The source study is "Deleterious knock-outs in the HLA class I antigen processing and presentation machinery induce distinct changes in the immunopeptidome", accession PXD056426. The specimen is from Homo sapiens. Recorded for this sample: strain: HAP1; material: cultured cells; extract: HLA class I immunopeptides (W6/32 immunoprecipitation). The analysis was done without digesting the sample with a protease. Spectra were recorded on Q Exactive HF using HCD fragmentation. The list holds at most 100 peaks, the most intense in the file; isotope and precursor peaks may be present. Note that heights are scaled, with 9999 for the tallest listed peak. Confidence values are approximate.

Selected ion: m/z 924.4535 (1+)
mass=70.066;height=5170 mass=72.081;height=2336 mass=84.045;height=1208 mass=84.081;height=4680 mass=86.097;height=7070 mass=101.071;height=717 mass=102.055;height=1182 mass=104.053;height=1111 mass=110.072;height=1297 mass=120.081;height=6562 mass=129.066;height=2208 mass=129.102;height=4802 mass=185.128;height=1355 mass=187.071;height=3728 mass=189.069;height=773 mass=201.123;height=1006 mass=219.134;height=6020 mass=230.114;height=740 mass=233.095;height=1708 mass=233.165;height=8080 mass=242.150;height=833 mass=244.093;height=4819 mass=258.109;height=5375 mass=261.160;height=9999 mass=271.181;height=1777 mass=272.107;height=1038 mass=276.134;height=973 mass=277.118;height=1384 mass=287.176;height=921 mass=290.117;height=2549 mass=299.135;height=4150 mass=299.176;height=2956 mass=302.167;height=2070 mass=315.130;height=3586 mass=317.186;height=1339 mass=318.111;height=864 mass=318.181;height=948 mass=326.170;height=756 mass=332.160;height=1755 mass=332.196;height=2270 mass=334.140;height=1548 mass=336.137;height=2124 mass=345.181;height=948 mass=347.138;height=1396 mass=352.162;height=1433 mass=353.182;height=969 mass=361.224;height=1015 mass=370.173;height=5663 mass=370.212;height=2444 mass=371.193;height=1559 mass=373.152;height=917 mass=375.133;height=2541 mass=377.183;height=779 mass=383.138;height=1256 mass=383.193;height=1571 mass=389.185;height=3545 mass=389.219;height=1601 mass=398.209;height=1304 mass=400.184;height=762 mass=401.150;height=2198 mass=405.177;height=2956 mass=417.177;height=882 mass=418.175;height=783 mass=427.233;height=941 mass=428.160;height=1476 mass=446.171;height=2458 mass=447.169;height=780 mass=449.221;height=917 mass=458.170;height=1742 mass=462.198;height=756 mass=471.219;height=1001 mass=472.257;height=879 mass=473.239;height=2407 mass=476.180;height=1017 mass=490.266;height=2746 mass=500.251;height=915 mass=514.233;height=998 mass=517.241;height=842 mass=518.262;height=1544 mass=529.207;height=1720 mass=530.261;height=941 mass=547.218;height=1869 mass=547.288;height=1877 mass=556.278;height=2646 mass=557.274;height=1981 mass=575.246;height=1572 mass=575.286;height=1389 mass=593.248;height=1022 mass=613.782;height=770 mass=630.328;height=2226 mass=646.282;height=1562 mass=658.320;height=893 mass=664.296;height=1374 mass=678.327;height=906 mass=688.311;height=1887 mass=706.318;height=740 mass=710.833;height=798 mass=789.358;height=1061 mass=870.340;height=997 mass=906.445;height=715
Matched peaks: 219.134 [y2 +TV]; 664.296 [y7]; 261.160 [b2 +FL]; 332.196 [b3 +A]; 389.219 [b4 +G]; 518.262 [b5 +E]; 575.286 [b6 +G]; 706.318 [b7 +M]; 201.123 [y2-H2O]; 389.185 [y4-H2O]; 575.246 [y6-H2O]; 646.282 [y7-H2O]; 500.251 [b5-H2O]; 557.274 [b6-H2O]; 688.311 [b7-H2O]; 789.358 [b8-H2O]; 233.165 [a2]; 361.224 [a4]; 490.266 [a5]; 547.288 [a6]; 678.327 [a7]; 906.445 [parent-H2O]; 242.150 [internal LAG]; 244.093 [internal GEG]; 258.109 [internal AGE]; 272.107 [internal GMT-H2O]; 290.117 [internal GMT]; 315.130 [internal AGEG]; 318.111 [internal EGM]; 371.193 [internal LAGE]; 375.133 [internal GEGM]; 72.081 [imm V]; 84.045 [imm E-H2O]; 86.097 [imm L/I]; 102.055 [imm E]; 104.053 [imm M]; 120.081 [imm F]
Best candidate: FLAGEGMTV 0.99
Mass error: +4.3 ppm | Matched intensity: 48% | Measured neutral mass: 923.446 Da